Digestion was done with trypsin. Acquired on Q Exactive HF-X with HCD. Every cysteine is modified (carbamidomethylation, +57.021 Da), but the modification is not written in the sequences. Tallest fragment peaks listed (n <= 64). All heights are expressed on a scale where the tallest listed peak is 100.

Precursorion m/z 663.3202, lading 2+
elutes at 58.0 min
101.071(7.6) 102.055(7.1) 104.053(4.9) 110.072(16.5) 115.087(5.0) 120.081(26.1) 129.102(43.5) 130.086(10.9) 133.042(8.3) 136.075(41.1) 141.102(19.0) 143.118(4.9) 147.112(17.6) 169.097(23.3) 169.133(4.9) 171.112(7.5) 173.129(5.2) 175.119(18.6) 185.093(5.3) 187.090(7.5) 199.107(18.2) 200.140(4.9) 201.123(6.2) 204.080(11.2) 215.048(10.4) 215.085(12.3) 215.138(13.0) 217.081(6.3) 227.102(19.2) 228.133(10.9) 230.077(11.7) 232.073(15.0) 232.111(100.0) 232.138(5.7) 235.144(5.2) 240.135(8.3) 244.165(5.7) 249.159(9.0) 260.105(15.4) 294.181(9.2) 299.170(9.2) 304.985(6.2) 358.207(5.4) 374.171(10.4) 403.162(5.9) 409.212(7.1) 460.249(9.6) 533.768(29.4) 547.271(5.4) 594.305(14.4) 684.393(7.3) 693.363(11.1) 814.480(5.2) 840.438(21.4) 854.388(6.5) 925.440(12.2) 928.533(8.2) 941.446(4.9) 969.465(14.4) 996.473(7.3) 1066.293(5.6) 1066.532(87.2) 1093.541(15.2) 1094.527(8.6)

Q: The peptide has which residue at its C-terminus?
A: R, arginine.

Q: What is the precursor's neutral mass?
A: 1324.626 Da, the result of (m/z minus 1.00728) times 2.

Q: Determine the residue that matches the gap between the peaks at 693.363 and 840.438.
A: The step is 147.075; phenylalanine (F) has residue mass 147.068 and matches it.

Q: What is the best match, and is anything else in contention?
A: CVPEFVNAAYR [confident, 99%]

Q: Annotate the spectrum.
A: 175.119 y1 +R | 409.212 y3 +AY | 594.305 y5 +NA | 693.363 y6 +V | 840.438 y7 +F | 969.465 y8 +E | 1066.532 y9 +P | 533.768 y9^2+ | 260.105 b2 +CV | 133.042 a1 | 232.111 a2 | 199.107 internal-PE-CO | 227.102 internal-PE | 374.171 internal-PEF | 102.055 immonium E | 120.081 immonium F | 136.075 immonium Y